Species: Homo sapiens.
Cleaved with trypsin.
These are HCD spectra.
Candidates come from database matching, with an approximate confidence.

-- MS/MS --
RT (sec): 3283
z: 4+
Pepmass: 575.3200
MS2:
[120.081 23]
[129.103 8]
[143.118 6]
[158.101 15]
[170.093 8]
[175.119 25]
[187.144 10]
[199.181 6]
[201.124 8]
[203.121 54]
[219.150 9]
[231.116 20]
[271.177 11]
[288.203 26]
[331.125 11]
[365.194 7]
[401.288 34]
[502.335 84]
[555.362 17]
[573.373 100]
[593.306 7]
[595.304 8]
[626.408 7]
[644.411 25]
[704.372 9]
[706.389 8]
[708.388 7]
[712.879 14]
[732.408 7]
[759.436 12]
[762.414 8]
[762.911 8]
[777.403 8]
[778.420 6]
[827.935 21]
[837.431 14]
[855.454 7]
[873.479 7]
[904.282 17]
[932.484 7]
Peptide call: MVINHLEKLFVTNDAATILR (99%)
Mods: none | Theoretical neutral mass: 2297.2566 Da | Error: -2.5 ppm | Bonds covered: 12 of 19 | Source protein: T-complex protein 1 subunit theta (CCT8, P50990) | Protein positions: 55-74 | Species: Homo sapiens | Order not fixed by the main ion series: M1-V2, I3-H5, K8-T12
Peak identities:
ion	m/z
y1	175.12
y2	288.20
y3	401.29
y4	502.34
y5	573.37
y6	644.41
y7	759.44
y8	873.48
b2	231.12
b5	595.30
b6	708.39
b7	837.43
b14++	827.94
y2-NH3	271.18
y5-H2O	555.36
a2	203.12
VT internal	201.12
TND internal	331.13
INH internal	365.19
imm(F)	120.08